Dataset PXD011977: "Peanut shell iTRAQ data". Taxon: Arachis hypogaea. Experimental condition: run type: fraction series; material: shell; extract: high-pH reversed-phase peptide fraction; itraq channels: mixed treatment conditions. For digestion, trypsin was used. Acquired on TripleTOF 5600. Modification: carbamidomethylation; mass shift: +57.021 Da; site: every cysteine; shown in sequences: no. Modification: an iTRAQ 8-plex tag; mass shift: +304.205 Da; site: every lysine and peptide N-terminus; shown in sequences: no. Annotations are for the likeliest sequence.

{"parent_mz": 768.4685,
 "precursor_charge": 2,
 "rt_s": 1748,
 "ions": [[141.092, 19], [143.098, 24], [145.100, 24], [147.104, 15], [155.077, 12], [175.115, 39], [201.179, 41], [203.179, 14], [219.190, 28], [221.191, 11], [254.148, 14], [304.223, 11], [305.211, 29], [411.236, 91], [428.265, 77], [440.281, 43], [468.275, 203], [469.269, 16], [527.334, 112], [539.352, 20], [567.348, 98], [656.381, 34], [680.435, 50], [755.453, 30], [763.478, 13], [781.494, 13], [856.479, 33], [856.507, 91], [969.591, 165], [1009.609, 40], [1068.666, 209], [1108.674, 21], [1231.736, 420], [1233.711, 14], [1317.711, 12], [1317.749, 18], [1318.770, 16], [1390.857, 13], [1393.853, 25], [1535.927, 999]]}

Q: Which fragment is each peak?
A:
411.236: y4-NH3+
428.265: y4+
440.281: a1+
468.275: b1+
527.334: y5+
539.352: a2+
567.348: b2+
656.381: y6+
680.435: b3+
755.453: y7+
763.478: b4-H2O+
781.494: b4+
856.479: y8+
969.591: y9+
1009.609: b6+
1068.666: y10+
1108.674: b7+
1535.927: p+

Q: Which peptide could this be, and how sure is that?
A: YVITVEVPGVR
Certainty: confident

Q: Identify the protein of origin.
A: SHSP domain-containing protein (Ahy_B07g088599, A0A444YEY7), residues 180 to 190; number of other genes with the same peptide: 3.

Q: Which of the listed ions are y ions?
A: y4, y5, y6, y7, y8, y9 and y10.